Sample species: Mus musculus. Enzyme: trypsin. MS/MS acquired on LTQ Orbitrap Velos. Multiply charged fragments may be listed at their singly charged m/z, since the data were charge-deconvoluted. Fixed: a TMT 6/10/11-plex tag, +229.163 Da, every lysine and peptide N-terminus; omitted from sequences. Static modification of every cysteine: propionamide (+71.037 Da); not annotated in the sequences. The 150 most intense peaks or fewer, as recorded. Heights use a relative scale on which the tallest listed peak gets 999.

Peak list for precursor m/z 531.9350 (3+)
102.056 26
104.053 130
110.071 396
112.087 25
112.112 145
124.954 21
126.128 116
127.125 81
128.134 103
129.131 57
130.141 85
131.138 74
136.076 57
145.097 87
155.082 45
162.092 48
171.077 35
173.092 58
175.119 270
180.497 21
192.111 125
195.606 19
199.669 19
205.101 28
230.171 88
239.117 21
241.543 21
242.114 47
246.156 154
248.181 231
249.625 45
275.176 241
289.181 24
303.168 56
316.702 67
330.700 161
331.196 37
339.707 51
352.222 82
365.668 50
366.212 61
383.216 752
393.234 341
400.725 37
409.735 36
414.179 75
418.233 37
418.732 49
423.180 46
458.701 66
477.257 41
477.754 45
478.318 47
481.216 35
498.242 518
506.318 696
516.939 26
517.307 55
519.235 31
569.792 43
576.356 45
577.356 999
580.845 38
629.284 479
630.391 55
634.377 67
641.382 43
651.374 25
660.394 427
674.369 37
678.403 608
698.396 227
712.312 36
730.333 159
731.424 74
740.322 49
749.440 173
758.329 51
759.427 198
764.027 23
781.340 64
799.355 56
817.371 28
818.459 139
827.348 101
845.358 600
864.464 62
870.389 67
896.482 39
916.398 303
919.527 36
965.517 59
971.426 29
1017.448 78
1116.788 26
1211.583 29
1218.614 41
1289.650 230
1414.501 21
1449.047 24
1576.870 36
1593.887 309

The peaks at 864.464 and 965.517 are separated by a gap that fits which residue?
Gap 101.053: threonine (T), residue mass 101.048.

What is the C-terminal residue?
R, that is, arginine.

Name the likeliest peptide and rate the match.
YLATAS[Formyl]TMDHAR (prob. 0.90)

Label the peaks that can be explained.
175.119 (y_1) | 246.156 (y_2) | 383.216 (y_3) | 192.111 (y_3^2) | 498.242 (y_4) | 249.625 (y_4^2) | 629.284 (y_5) | 730.333 (y_6) | 365.668 (y_6^2) | 845.358 (y_7) | 423.180 (y_7^2) | 916.398 (y_8) | 458.701 (y_8^2) | 1017.448 (y_9) | 393.234 (b_1) | 506.318 (b_2) | 577.356 (b_3) | 678.403 (b_4) | 749.440 (b_5) | 864.464 (b_6) | 965.517 (b_7) | 1211.583 (b_9) | 481.216 (y_4-17) | 827.348 (y_7-18) | 414.179 (y_7-18^2) | 660.394 (b_4-18) | 731.424 (b_5-18) | 145.097 (AT-28 internal) | 155.082 (AT-18 internal) | 173.092 (AT internal) | 104.053 (imm. M) | 110.071 (imm. H) | 112.087 (imm. R-17) | 136.076 (imm. Y) | 230.171 (tag ion) | 126.128 (reporter ion) | 127.125 (reporter ion) | 128.134 (reporter ion) | 129.131 (reporter ion) | 130.141 (reporter ion) | 131.138 (reporter ion)